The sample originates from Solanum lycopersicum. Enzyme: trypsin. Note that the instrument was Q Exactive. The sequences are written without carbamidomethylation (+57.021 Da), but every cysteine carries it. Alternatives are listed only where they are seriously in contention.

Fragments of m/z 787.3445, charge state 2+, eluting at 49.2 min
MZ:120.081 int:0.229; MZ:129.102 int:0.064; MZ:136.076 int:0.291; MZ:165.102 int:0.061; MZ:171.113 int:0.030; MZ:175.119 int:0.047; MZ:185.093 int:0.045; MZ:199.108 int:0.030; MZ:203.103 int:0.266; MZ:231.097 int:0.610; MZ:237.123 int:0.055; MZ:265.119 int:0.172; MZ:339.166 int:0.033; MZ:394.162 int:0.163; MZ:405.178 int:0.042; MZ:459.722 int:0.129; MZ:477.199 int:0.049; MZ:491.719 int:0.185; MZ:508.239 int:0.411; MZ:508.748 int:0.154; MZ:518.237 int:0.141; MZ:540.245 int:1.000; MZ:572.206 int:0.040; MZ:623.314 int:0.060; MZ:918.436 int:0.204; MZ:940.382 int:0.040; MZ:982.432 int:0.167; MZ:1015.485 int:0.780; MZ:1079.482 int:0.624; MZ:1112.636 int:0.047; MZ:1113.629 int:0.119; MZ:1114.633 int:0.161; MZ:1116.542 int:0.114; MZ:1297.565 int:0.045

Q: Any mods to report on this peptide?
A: Yes, as follows: oxidation on M7.

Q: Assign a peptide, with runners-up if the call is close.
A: TEYTPPM(ox)DDIYGR - very strong

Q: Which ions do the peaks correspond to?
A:
136.076	Y immonium
171.113	int. TP-CO
175.119	y1
199.108	int. TP
203.103	a2
231.097	b2
237.123	int. YT-CO
265.119	int. YT
394.162	b3
459.722	y8-CH4SO++
477.199	b4-H2O
491.719	y8++
540.245	y9++
572.206	int. PPM(ox)DD
623.314	y5
918.436	y8-CH4SO
982.432	y8
1015.485	y9-CH4SO
1079.482	y9

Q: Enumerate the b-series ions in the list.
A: b2 and b3.

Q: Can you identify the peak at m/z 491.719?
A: m/z 491.719, ion y8++, the last 8 residues (PMDDIYGR), charge 2+.

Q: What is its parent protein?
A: Uncharacterized protein (LOC101055530, A0A3Q7EB31), residues 80 to 92; number of other genes with the same peptide: 1.